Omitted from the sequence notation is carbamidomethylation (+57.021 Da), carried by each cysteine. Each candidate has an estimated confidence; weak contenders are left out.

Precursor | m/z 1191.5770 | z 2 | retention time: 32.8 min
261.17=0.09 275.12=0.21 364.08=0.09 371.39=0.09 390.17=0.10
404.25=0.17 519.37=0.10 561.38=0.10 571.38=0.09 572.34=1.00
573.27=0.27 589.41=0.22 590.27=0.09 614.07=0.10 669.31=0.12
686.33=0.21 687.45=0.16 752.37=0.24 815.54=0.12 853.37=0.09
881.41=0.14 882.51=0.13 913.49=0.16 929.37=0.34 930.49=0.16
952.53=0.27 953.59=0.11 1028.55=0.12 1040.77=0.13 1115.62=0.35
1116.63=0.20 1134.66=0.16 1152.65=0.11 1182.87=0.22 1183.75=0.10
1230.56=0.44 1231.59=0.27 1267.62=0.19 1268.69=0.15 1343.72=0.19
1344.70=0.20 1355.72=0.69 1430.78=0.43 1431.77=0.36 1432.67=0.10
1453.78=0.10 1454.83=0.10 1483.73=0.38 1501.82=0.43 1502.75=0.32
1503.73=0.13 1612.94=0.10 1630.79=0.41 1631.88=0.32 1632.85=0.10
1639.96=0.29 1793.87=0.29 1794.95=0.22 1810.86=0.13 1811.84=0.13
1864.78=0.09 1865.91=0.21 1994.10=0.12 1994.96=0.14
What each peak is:
* 275.12 = y3 +GAK
* 404.25 = y4 +E
* 572.34 = y6 +PA
* 686.33 = y7 +N
* 815.54 = y8 +E
* 929.37 = y9 +N
* 1028.55 = y10 +V
* 1115.62 = y11 +S
* 1230.56 = y12 +D
* 1343.72 = y13 +I
* 1430.78 = y14 +S
* 1501.82 = y15 +A
* 1630.79 = y16 +E
* 1793.87 = y17 +Y
* 1864.78 = y18 +A
* 1994.10 = y19 +E
* 589.41 = b5
* 752.37 = b6 +Y
* 881.41 = b7 +E
* 952.53 = b8 +A
* 1152.65 = b10 +SI
* 1267.62 = b11 +D
* 1453.78 = b13 +SV
* 1810.86 = b16 +NEN
* 669.31 = y7-NH3
* 371.39 = b3-H2O
* 571.38 = b5-H2O
* 1134.66 = b10-H2O
* 561.38 = a5
* 853.37 = a7
* 1182.87 = prec-H2O²⁺
* 573.27 = y6 13C
* 590.27 = b5 13C
* 930.49 = y9 13C
* 953.59 = b8 13C
* 1116.63 = y11 13C
* 1231.59 = y12 13C
* 1268.69 = b11 13C
* 1431.77 = y14 13C
* 1454.83 = b13 13C
* 1502.75 = y15 13C
* 1631.88 = y16 13C
* 1794.95 = y17 13C
* 1811.84 = b16 13C
* 1994.96 = y19 13C
Ranked matches: {"KFLEAYEASIDSVNENPAEGAK": "near certain, 99%"}
Formula: C104H160N26O38
Calculated mass: 2381.1387 Da
Precursor mass error: +0.3 ppm
Explained intensity: 75%
Bond coverage: 16 of 21
Neutral mass: 2381.139 Da

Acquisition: Proteolytic enzyme: trypsin. Instrument: Orbitrap Fusion Lumos, HCD. Low-resolution MS/MS; allow 0.5 m/z on fragment masses.